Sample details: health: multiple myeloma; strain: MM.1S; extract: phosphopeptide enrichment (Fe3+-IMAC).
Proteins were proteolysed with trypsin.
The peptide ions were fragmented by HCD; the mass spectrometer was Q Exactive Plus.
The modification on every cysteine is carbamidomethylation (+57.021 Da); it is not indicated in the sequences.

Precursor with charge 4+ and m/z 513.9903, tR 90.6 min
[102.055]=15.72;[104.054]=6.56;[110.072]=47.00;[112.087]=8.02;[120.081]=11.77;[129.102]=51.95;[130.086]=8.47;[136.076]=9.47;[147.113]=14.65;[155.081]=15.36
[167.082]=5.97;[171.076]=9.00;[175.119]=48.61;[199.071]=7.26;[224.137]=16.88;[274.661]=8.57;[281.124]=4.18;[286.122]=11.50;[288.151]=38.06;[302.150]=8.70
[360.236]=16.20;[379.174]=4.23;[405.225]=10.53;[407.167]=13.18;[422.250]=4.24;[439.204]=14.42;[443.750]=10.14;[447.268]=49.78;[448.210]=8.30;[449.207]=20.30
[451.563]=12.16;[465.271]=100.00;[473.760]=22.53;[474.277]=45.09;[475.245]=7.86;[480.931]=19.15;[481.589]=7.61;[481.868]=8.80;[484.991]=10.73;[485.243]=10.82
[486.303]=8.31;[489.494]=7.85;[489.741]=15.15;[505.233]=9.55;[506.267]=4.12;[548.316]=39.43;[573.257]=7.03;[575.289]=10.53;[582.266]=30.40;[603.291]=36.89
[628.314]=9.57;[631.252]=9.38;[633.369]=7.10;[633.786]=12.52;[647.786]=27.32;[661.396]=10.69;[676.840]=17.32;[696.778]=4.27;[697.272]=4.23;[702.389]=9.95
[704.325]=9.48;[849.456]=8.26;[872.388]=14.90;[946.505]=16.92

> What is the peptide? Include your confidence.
{"RTFS[Phospho]EPGDHPGMLTSGKR": "fairly high, 95%"}

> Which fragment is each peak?
447.268 y4, 175.119 y1, 110.072 imm. H, 548.316 y5, 603.291 b5-H3PO4, 582.266 b11-H3PO4++, 647.786 b12-H3PO4++, 473.760 y9++, 676.840 y13++, 946.505 y9, 224.137 y4++, 360.236 y3, 102.055 imm. E, 155.081 PG internal, 489.741 precursor-H3PO4++++ isotope, 872.388 b8-H3PO4, 407.167 PGDH internal, 451.563 y13+++, 120.081 imm. F, 286.122 PGM internal, 661.396 y6, 405.225 b3, 628.314 y12++, 505.233 b9-H3PO4++, 704.325 b13-H3PO4++, 631.252 b11++, 302.150 b5-H3PO4++, 274.661 y5++, 849.456 y8, 112.087 imm. R-NH3, 489.494 precursor-H3PO4++++, 104.054 imm. M, 696.778 b12++

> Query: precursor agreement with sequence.
The m/z calculates to 513.9885, so the error is +3.5 ppm.

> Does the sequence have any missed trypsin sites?
2 in total, after R1 and K17.